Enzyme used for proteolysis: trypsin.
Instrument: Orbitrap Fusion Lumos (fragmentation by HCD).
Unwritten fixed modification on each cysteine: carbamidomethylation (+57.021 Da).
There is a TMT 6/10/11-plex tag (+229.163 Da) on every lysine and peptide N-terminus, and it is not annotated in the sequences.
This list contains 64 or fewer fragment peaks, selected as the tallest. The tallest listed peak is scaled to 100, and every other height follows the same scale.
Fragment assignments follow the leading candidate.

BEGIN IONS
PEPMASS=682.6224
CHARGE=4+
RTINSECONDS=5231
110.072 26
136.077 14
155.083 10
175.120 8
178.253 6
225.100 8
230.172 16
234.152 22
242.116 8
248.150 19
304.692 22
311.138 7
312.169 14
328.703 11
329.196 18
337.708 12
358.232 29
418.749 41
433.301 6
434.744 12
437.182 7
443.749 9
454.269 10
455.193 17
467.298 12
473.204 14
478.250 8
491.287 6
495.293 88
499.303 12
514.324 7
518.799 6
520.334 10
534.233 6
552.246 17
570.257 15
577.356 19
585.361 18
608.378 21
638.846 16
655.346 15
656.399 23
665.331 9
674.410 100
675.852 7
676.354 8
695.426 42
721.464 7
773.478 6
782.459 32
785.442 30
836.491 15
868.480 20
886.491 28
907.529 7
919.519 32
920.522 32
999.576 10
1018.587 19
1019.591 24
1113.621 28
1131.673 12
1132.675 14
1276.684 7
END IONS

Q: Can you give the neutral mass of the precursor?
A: Using (m/z − 1.00728) × 4, the mass is 2726.460 Da.

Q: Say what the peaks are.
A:
| m/z | ion |
|---|---|
| 175.120 | y1 +R |
| 329.196 | y3 +PG |
| 499.303 | y5 +GL |
| 695.426 | y7 +PV |
| 782.459 | y8 +S |
| 919.519 | y9 +H |
| 1018.587 | y10 +V |
| 1131.673 | y11 +I |
| 358.232 | b1 +Q |
| 495.293 | b2 +H |
| 248.150 | b2^2+ |
| 608.378 | b3 +L |
| 304.692 | b3^2+ |
| 721.464 | b4 +L |
| 836.491 | b5 +D |
| 418.749 | b5^2+ |
| 907.529 | b6 +A |
| 454.269 | b6^2+ |
| 675.852 | b10^2+ |
| 312.169 | y3-NH3 |
| 467.298 | a2 |
| 155.083 | internal PG |
| 225.100 | internal HS |
| 110.072 | imm. H |
| 230.172 | intact tag |
| 676.354 | b10^2+ 13C |
| 920.522 | y9 13C |
| 1132.675 | y11 13C |

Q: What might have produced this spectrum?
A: QHLLDAQAEDM[Oxidation]VIVHSPVGLPGR
Certainty: 99%